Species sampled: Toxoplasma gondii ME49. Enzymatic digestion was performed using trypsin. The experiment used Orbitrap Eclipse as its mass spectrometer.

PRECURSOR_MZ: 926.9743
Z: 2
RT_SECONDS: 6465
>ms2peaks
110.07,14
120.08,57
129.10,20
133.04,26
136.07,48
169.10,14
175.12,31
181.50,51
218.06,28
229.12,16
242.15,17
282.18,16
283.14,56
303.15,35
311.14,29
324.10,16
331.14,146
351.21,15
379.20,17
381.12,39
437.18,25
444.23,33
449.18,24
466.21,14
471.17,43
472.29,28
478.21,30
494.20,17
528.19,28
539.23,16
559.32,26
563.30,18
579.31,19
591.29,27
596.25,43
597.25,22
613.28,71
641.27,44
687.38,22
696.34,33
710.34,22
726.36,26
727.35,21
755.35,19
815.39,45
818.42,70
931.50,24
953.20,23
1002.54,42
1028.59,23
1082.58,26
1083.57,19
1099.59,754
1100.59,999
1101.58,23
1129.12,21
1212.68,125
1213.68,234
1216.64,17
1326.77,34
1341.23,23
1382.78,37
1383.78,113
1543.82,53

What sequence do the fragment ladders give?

Taking the precursor at m/z 926.9743 with its charge of 2+, we get a neutral mass of 1851.934 Da.

y series, C-terminal end first, starting from the mass of water plus a proton (19.018):
y1 175.12: +156.10 = R
y ion 472.29: +297.17 = a gap that this step does not resolve
y ion 559.32: +87.03 = S
y ion 687.38: +128.06 = Q
y ion 818.42: +131.04 = M
y ion 931.50: +113.08 = L/I
y ion 1002.54: +71.04 = A
y ion 1099.59: +97.05 = P
y ion 1212.68: +113.09 = L/I
y ion 1382.78: +170.10 = tentatively A + V, or G + L/I, order unknown
From the last y ion to the whole peptide (MH+): 470.16 = a gap that this step does not resolve

The b series goes from the N-terminus, and its starting value is a proton (1.007):
b2 311.14: +310.13 = tentatively F + Y, order unknown
b3 471.17: +160.03 = C(+57.02)
b4 528.19: +57.02 = G
b5 641.27: +113.08 = L/I

From these steps alone: [310.13]C[Carbamidomethyl]GLLPALMQS[297.17]R. L = Leu or Ile.

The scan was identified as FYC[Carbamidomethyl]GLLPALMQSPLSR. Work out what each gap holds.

- FY: calculated 310.132, observed 310.13
- PLS: calculated 297.169, observed 297.17
Calculated mass 1851.938 Da; observed 1851.934 Da.

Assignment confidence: 99%
Peak assignments: 120.08 -> imm. F, 133.04 -> imm. C(cam), 136.07 -> imm. Y, 175.12 -> y1, 282.18 -> internal LPA, 283.14 -> a2, 311.14 -> b2, 331.14 -> internal C[Carbamidomethyl]GL, 381.12 -> internal YC[Carbamidomethyl]G, 444.23 -> internal C[Carbamidomethyl]GLL, 471.17 -> b3, 472.29 -> y4, 494.20 -> internal YC[Carbamidomethyl]GL, 528.19 -> b4, 559.32 -> y5, 613.28 -> a5, 641.27 -> b5, 687.38 -> y6, 818.42 -> y7, 931.50 -> y8, 1002.54 -> y9, 1099.59 -> y10, 1100.59 -> y10 iso1, 1212.68 -> y11, 1382.78 -> y13